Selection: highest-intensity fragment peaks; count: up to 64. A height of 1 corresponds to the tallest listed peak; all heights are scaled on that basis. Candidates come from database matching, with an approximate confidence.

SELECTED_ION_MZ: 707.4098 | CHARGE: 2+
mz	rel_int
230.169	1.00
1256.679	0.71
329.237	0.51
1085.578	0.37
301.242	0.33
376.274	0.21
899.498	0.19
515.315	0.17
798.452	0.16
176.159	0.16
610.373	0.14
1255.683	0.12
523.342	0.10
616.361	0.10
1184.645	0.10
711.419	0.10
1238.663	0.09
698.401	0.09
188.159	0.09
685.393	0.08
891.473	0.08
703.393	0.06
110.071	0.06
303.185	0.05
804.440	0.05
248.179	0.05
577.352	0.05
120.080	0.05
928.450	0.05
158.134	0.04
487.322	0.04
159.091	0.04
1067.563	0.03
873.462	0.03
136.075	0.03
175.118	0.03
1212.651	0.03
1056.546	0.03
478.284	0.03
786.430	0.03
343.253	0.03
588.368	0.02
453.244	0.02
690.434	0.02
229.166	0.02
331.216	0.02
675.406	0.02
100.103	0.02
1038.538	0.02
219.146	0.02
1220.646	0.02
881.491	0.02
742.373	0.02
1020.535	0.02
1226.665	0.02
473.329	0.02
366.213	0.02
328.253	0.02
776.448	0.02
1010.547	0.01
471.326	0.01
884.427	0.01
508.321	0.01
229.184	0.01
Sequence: [TMT6plex]-VWTSTSFK[TMT6plex]
Estimated confidence: 0.99
Mods: a TMT 6/10/11-plex tag on the N-terminus and a TMT 6/10/11-plex tag on K8
Explained intensity: 65%
Bond coverage: 7 of 7
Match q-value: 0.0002
Peak assignments:
120.080,Imm-F
159.091,Imm-W
230.169,tag ion
301.242,a1
329.237,b1
376.274,y1
487.322,a2
515.315,b2
523.342,y2
588.368,a3
610.373,y3
616.361,b3
698.401,prec-H2O++
703.393,b4
711.419,y4
776.448,a5
786.430,b5-H2O
798.452,y5
804.440,b5
873.462,b6-H2O
881.491,y6-H2O
891.473,b6
899.498,y6
1010.547,a7
1020.535,b7-H2O
1038.538,b7
1067.563,y7-H2O
1085.578,y7

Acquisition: The sample comes from Nematostella vectensis. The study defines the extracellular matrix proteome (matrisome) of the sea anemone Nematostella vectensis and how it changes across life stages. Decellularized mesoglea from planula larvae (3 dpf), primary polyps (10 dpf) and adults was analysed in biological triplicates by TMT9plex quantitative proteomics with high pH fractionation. Conditions of this sample: material: decellularized mesoglea (extracellular matrix). Proteolytic enzyme: trypsin. The experiment used Q Exactive as its mass spectrometer.